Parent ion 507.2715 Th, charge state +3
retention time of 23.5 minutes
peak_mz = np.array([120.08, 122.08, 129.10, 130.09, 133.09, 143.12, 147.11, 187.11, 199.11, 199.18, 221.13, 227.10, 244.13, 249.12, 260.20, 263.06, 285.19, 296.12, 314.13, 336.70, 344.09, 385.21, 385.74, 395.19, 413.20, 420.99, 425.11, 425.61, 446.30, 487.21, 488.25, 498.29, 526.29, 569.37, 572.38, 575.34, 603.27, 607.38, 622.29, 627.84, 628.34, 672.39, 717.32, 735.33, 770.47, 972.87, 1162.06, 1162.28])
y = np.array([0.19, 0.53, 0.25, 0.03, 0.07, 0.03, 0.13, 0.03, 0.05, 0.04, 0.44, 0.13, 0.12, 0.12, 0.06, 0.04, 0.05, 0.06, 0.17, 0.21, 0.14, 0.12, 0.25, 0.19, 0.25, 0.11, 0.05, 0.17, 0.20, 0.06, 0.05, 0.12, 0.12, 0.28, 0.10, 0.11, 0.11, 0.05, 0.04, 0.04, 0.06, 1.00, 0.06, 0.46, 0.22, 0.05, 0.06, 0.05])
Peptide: TFDKENIPESVIK - 0.99
Modified residues: none | Elemental formula: C68H110N16O23 | Mass error: -0.2 ppm | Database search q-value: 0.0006 | From protein: Dynein heavy chain (SS50377_17131, V6LF91) | Organism: Spironucleus salmonicida | Measured neutral mass: 1518.793 Da | Residues the ladder does not order: T1-F2, D3-N6, S10-V11
Peak labels: 147.11 -> y1 +K; 260.20 -> y2 +I; 446.30 -> y4 +SV; 575.34 -> y5 +E; 672.39 -> y6 +P; 336.70 -> y6(2+); 249.12 -> b2 +TF; 735.33 -> b6; 129.10 -> y1-H2O; 130.09 -> y1-NH3; 627.84 -> y11-NH3(2+); 603.27 -> b5-H2O; 717.32 -> b6-H2O; 221.13 -> a2; 187.11 -> internal SV; 199.11 -> internal PE-CO; 227.10 -> internal PE; 244.13 -> internal DK; 296.12 -> internal PES-H2O; 314.13 -> internal PES; 413.20 -> internal PESV; 487.21 -> internal DKEN; 526.29 -> internal PESVI; 120.08 -> imm. F

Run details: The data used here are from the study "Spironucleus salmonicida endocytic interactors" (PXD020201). The analysed material came from Spironucleus salmonicida. Recorded for this sample: extract: native anti-HA co-immunoprecipitation eluate. Protein cleavage by trypsin. Instrument for these spectra: Orbitrap Fusion Lumos.